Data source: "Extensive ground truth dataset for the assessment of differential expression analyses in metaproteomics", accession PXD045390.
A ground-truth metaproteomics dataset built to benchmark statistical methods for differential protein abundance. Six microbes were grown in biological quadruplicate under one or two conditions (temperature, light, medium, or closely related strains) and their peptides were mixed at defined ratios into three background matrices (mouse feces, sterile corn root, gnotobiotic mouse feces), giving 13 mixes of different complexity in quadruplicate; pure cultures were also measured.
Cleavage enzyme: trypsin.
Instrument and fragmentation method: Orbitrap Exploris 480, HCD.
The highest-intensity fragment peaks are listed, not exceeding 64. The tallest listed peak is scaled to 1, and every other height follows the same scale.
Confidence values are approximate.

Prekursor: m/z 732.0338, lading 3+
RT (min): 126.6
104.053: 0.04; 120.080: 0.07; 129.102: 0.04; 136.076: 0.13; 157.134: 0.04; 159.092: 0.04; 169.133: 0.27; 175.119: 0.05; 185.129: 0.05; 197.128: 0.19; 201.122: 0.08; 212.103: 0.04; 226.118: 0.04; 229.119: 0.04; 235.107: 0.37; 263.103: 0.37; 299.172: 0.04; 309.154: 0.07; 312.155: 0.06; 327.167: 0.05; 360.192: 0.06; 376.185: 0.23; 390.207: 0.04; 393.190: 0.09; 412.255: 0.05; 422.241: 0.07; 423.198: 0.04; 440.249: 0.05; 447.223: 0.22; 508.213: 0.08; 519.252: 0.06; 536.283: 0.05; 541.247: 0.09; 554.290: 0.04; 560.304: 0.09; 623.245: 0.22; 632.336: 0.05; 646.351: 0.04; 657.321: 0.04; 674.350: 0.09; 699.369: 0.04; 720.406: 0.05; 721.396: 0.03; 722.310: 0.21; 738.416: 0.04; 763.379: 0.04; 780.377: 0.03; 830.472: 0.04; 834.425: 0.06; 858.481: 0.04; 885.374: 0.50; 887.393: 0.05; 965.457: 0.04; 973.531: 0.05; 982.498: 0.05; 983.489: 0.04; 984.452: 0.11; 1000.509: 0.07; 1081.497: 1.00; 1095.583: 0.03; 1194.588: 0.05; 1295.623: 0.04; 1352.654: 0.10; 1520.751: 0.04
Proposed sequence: DFLALNPAGTLPVYVDDSMR (firm)
Modified residues: none
Chemical formula: C98H152N24O31S
Backbone bonds with an ion: 16 of 19
Measured neutral mass: 2193.080 Da
Fragment annotation: immonium M (104.05); immonium F (120.08); immonium Y (136.08); int LA-CO (157.13); int PV-CO (169.13); y1 (175.12); int LA (185.13); int PV (197.13); int NP (212.10); int PAG (226.12); a2 (235.11); b2 (263.10); int ALN (299.17); int PAGT (327.17); int PVY (360.19); b3 (376.19); y3 (393.19); int LALN (412.26); int PAGTL (440.25); b4 (447.22); y4 (508.21); y9++ (541.25); b5 (560.30); y5 (623.25); a6 (646.35); b6-NH3 (657.32); b6 (674.35); y6 (722.31); y7 (885.37); b10-H2O (982.50); b10-NH3 (983.49); y8 (984.45); b10 (1000.51); y9 (1081.50); b11-H2O (1095.58); y10 (1194.59); y11 (1295.62); y12 (1352.65); y14 (1520.75)